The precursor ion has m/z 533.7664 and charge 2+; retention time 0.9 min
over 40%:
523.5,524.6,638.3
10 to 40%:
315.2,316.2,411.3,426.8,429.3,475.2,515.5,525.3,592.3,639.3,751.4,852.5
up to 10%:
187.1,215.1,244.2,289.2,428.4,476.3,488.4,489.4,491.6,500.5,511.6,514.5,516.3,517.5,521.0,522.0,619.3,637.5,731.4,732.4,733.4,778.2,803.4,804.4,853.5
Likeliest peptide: DVTIYWGGR (firm)
Modified residues: none
Chemical formula: C49H71N13O14
Monoisotopic mass: 1065.5243 Da
Explained intensity: 44%
Bond coverage: 5 of 8
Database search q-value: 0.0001
Precursor neutral mass: 1065.518 Da
Order not shown by the fragments: D1-V2, G7-R9
Labelled peaks:
y5+ 638.3
y7+ 852.5
b4-H2O+ 411.3
y4+ 475.2
b4+ 429.3
y7++ 426.8
y5+ iso1 639.3
y6+ 751.4
b3+ 316.2
b5+ 592.3
y7+ iso1 853.5
y3+ 289.2
a2+ 187.1
b6+ 778.2

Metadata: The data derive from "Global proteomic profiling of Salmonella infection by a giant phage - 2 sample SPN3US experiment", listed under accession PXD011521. The digestion used trypsin. The mass spectrometer was LTQ Orbitrap Velos. Fragment masses are of low resolution, good to about 0.5 m/z.